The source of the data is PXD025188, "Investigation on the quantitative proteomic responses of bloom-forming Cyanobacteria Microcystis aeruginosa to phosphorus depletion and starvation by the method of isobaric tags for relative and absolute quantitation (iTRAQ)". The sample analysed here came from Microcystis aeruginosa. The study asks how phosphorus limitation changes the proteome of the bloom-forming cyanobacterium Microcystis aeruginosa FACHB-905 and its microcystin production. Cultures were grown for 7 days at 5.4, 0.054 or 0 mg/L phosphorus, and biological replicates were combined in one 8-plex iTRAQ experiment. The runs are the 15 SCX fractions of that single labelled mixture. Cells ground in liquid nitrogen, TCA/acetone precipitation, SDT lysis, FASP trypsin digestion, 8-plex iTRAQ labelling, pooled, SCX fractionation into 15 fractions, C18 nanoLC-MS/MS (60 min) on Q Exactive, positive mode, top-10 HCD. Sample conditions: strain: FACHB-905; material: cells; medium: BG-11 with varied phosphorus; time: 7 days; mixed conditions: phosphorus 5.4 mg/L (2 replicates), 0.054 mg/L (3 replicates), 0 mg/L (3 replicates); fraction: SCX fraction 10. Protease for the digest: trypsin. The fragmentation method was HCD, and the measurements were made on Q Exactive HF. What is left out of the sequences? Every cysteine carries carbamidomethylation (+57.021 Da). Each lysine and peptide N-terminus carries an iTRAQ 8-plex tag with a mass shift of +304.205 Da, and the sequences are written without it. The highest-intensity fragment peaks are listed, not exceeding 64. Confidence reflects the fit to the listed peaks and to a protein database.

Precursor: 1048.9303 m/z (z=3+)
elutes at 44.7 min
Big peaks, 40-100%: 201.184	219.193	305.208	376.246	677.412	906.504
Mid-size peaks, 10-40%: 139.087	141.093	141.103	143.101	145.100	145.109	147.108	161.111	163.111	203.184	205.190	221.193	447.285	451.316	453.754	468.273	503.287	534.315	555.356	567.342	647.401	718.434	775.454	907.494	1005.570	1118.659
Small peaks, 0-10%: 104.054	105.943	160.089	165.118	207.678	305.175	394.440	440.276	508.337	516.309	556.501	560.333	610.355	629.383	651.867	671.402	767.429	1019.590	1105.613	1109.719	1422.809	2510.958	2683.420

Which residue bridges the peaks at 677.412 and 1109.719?
The separation is 432.307, consistent with lysine (K) with an iTRAQ 8-plex tag at residue mass 432.300.

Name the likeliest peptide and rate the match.
AASIAGMVLTTECIVVDKPEK [near certain, 99%]

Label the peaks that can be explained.
| m/z | ion |
|---|---|
| 104.054 | imm M |
| 305.208 | whole tag |
| 376.246 | b1 |
| 447.285 | b2 |
| 451.316 | y1 |
| 516.309 | b3-H2O |
| 534.315 | b3 |
| 555.356 | y4 2+ |
| 629.383 | b4-H2O |
| 647.401 | b4 |
| 677.412 | y3 |
| 718.434 | b5 |
| 775.454 | b6 |
| 906.504 | b7 |
| 1005.570 | b8 |
| 1109.719 | y4 |
| 1118.659 | b9 |

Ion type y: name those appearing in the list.
y1, y3 and y4.